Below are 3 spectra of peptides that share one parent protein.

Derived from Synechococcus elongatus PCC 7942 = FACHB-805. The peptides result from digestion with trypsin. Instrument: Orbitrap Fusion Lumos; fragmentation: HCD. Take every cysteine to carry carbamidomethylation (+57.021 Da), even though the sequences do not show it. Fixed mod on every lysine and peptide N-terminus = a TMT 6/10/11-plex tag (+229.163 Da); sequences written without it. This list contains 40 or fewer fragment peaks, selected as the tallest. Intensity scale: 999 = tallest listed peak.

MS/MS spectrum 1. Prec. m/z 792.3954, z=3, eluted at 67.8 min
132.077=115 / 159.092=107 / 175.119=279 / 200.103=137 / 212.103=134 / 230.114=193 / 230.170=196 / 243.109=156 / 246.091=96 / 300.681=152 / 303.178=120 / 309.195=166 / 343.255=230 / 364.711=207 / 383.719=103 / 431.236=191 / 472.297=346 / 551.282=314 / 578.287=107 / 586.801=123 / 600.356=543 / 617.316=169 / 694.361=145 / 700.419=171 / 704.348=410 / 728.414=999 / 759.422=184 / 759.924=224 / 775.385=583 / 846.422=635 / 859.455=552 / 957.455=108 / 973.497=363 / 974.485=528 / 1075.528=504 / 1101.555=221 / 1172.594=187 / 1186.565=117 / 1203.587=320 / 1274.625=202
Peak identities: 175.119 (y1); 303.178 (y2); 431.236 (y3); 617.316 (y4); 704.348 (y5); 775.385 (y6); 846.422 (y7); 974.485 (y8); 1075.528 (y9); 1203.587 (y10); 1274.625 (y11); 343.255 (b1); 472.297 (b2); 600.356 (b3); 728.414 (b4); 859.455 (b5); 973.497 (b6); 1101.555 (b7); 1172.594 (b8); 957.455 (y8-NH3); 1186.565 (y10-NH3); 700.419 (a4); 200.103 (int(QA)); 212.103 (int(QT-H2O)); 230.114 (int(QT)); 243.109 (int(NQ)); 246.091 (int(MN)); 159.092 (immonium W); 230.170 (whole tag)
Possible peptides: {"IEQQMNQAQTQAASWQQR": 0.99}

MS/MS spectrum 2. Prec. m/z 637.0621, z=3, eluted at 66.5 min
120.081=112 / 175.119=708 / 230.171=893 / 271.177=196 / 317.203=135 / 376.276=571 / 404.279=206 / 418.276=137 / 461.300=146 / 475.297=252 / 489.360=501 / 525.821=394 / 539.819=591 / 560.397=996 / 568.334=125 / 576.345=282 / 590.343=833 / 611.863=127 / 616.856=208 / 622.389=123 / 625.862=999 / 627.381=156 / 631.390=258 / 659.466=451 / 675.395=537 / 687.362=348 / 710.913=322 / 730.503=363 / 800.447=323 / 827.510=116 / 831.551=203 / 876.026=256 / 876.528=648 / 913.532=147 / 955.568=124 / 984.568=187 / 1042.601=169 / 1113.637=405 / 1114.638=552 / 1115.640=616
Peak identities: 376.276 (y1); 489.360 (y2); 560.397 (y3); 659.466 (y4); 730.503 (y5); 831.551 (y6); 418.276 (b3^2); 475.297 (b4^2); 539.819 (b5^2); 590.343 (b6^2); 625.862 (b7^2); 675.395 (b8^2); 710.913 (b9^2); 616.856 (b7-H2O^2); 631.390 (prec-NH3^3); 120.081 (immonium F); 230.171 (whole tag)
Possible peptides: {"KTFNETAVALK": 0.99}
Likely interfering peptide: SQGGQLLALR (2+, m/z 636.38): 175.119 (y1); 687.362 (b5); 800.447 (b6); 827.510 (y8); 913.532 (b7); 955.568 (y9); 984.568 (b8)

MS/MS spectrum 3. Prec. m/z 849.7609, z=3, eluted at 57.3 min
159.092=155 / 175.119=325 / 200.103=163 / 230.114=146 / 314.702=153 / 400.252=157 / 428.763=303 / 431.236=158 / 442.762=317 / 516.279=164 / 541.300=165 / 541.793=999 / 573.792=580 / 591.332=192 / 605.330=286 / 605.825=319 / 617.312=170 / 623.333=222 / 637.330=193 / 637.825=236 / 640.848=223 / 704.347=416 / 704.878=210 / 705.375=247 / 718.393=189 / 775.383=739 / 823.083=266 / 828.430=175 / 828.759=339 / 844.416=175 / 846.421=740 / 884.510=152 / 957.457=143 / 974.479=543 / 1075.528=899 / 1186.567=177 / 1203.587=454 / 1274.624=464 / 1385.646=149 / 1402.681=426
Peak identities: 175.119 (y1); 431.236 (y3); 617.312 (y4); 704.347 (y5); 775.383 (y6); 846.421 (y7); 974.479 (y8); 1075.528 (y9); 1203.587 (y10); 1274.624 (y11); 1402.681 (y12); 314.702 (b3^2); 884.510 (b5); 442.762 (b5^2); 516.279 (b6^2); 637.330 (b8^2); 957.457 (y8-NH3); 1186.567 (y10-NH3); 1385.646 (y12-NH3); 828.430 (prec-CH4SO^3); 200.103 (int(QA)); 230.114 (int(QT)); 159.092 (immonium W); 637.825 (b8^2 iso1); 828.759 (prec-CH4SO^3 iso1)
Possible peptides: {"RIEQQM(ox)NQAQTQAASWQQR": 0.99}

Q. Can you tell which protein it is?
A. Membrane-associated 30 kD protein-like (Synpcc7942_0794, Q31Q43).

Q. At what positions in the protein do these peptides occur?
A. RIEQQMNQAQTQAASWQQR (56-74), IEQQMNQAQTQAASWQQR (57-74), KTFNETAVALK (95-105).

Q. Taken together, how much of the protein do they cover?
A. A total of 30 of 257 residues (12%).